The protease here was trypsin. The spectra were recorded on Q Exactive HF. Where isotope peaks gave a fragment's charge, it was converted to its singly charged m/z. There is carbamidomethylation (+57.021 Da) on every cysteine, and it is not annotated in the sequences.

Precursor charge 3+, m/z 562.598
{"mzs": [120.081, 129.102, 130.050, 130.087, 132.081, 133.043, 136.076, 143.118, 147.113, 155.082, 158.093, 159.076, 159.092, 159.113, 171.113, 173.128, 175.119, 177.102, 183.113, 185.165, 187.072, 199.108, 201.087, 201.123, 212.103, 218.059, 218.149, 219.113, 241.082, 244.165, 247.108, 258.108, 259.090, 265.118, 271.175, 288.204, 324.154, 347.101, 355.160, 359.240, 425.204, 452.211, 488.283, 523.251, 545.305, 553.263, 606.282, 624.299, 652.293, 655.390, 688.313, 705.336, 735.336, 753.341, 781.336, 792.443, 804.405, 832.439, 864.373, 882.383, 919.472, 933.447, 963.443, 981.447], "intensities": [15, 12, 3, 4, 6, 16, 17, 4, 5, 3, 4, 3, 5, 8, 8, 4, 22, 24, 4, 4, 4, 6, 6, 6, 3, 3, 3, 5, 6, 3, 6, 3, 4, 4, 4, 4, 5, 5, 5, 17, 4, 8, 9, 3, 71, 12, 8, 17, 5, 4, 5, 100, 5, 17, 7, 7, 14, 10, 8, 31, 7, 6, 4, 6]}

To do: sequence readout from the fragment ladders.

The precursor is at m/z 562.598, its charge is 3+, and its neutral mass is 1684.772 Da.

y series, C-terminal residue first, counted from water plus a proton (19.018):
y1 175.119: +156.101 = R
y2 288.204: +113.085 = L/I
y3 359.240: +71.036 = A
y4 488.283: +129.043 = E
y5 545.305: +57.022 = G
y6 705.336: +160.031 = C(+57.02)
y7 804.405: +99.069 = V
y8 933.447: +129.042 = E
From the last y ion up to MH+: 752.33 = a stretch that the mass alone does not identify

Stepping through the b ions from the N-terminus, beginning from a proton (1.007):
b2 199.108: +198.101 = a gap, perhaps P + T
b4 425.204: +226.096 = a gap, perhaps E + P
b5 553.263: +128.059 = Q
b6 624.299: +71.036 = A
b7 753.341: +129.042 = E
b8 882.383: +129.042 = E
b9 981.447: +99.064 = V

Result: [gap 198.101][gap 226.096]QAEEVCGEALR, incomplete where a mass is shown. Leu and Ile weigh the same, so both are written L.

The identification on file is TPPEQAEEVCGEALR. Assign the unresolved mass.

The gap of 198.101 is TP, calculated 198.100.
The gap of 226.096 is PE, calculated 226.095.
Whole peptide: calculated 1684.773 Da, measured 1684.772.

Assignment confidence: 0.99
Identified fragments:
y1: 175.119
y2: 288.204
y3: 359.240
y4: 488.283
y5: 545.305
y6: 705.336
y7: 804.405
y8: 933.447
b2: 199.108
b4: 425.204
b5: 553.263
b6: 624.299
b7: 753.341
b8: 882.383
b9: 981.447
y1-NH3: 158.093
y2-NH3: 271.175
y6-NH3: 688.313
b6-H2O: 606.282
b7-H2O: 735.336
b8-H2O: 864.373
b9-H2O: 963.443
a2: 171.113
internal-GE-CO: 159.076
internal-GE: 187.072
internal-AE: 201.087
internal-CG: 218.059
internal-EQ: 258.108
internal-PPE: 324.154
internal-CGE: 347.101
internal-PEQ: 355.160
internal-PPEQ: 452.211
internal-PPEQA: 523.251
internal-PPEQAE: 652.293
C(cam) immonium: 133.043